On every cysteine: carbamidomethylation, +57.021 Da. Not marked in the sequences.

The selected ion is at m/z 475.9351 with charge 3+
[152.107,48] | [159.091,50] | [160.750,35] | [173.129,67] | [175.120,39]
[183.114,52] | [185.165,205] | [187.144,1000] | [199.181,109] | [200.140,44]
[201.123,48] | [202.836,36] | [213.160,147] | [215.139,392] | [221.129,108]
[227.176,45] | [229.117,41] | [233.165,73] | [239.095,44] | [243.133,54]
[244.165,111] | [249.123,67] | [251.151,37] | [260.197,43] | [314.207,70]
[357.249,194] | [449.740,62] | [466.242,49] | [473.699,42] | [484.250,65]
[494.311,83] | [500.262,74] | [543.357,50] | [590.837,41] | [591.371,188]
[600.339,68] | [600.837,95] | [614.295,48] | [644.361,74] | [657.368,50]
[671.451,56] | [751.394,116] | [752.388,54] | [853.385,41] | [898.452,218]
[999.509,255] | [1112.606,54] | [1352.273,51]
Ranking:
#1 TLVLTFCPHPLK (almost certain)
PTMs: only the fixed ones
Formula: C67H108N16O16S
Monoisotopic mass: 1424.7850 Da
Backbone bonds with an ion: 9 of 11
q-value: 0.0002
Species: Aquifex aeolicus
Peaks accounted for: {"y2": 260.197, "y3": 357.249, "y4": 494.311, "y5": 591.371, "y6": 751.394, "y7": 898.452, "y7^2+": 449.740, "y8": 999.509, "y8^2+": 500.262, "y9": 1112.606, "b2": 215.139, "b3": 314.207, "a2": 187.144, "int LV-CO": 185.165, "int LV": 213.160, "int TF-CO": 221.129, "int TF": 249.123}

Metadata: organism=Aquifex aeolicus. Sample details: strain: VF5; material: cells; medium: SME mineral medium with H2/CO2 and thiosulfate; time: late exponential phase; extract: soluble fraction. Protease: trypsin. Mass spectrometer: Q Exactive. Fragmentation method: HCD.